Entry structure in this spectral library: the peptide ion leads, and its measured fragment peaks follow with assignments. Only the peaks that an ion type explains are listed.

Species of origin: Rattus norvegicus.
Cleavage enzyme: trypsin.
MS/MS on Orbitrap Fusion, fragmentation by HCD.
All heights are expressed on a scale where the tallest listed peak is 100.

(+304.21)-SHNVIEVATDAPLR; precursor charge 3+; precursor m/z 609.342
175.119	9	y1
243.134	2	int IE
265.156	29	b2^2
305.215	3	intact tag
322.178	100	b3^2
368.229	9	y3-NH3
371.712	36	b4^2
385.256	4	y3
392.247	7	b1
428.254	4	b5^2
456.293	31	y4
492.776	8	b6^2
529.306	16	b2
571.320	4	y5
643.349	5	b3
672.368	5	y6
742.417	3	b4
743.405	11	y7
842.473	9	y8
971.516	13	y9
1084.599	8	y10
Estimated confidence: 0.99

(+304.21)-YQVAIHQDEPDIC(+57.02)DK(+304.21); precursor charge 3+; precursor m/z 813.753
213.087	14	int PD
266.125	18	int HQ
305.215	34	intact tag
381.152	17	int HQD
451.320	52	y1
468.278	20	b1
508.796	14	b6^2
510.195	10	int HQDE
566.347	19	y2
572.826	12	b7^2
596.337	40	b2
630.339	30	b8^2
694.860	17	b9^2
695.405	43	b3
726.378	35	y3
766.443	100	b4
780.869	8	y10^2
800.901	9	b11^2
839.462	18	y4
851.531	9	a5
879.527	65	b5
1051.542	37	y6
Estimated confidence: 0.99